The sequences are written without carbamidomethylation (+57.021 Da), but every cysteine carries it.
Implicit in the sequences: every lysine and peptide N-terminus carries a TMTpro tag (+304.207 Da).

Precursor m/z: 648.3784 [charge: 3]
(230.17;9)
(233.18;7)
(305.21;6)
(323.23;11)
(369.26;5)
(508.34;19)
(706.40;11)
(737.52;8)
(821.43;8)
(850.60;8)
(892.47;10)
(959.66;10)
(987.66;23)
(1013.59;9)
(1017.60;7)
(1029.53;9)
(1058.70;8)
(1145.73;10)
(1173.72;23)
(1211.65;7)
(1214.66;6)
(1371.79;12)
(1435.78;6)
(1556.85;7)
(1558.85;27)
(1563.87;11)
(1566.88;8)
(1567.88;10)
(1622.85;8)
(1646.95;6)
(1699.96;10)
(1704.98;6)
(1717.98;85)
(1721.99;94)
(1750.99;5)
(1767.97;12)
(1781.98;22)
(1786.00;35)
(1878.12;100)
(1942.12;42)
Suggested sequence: KIHADM[+15.9949]DGK
Confidence in the match: 99%
PTMs: oxidation on M6 | Explained intensity: 24% | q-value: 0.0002 | Species: Rattus norvegicus | Neutral mass: 1942.113 Da | Residues the ladder does not order: M6-D7, G8-K9
Peak annotations:
508.34  y2+
737.52  b1+
369.26  b1++
850.60  b2+
987.66  b3+
1058.70  b4+
1173.72  b5+
1435.78  b7+
706.40  y4-CH4SO+
821.43  y5-CH4SO+
892.47  y6-CH4SO+
1029.53  y7-CH4SO+
1371.79  b7-CH4SO+
959.66  a3+
1145.73  a5+
305.21  cleaved tag

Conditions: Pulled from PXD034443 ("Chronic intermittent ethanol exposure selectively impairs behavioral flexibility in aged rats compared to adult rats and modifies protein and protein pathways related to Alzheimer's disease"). The sample is from Rattus norvegicus. Hippocampus homogenized in 8 M urea/HEPES by sonication, reduced with TCEP, alkylated with iodoacetamide, trypsin digested; TMTpro labelled, fractionated, phosphopeptides enriched for phospho runs; analysed on Q Exactive HF. Enzyme used for proteolysis: trypsin. The spectra were recorded on Q Exactive HF.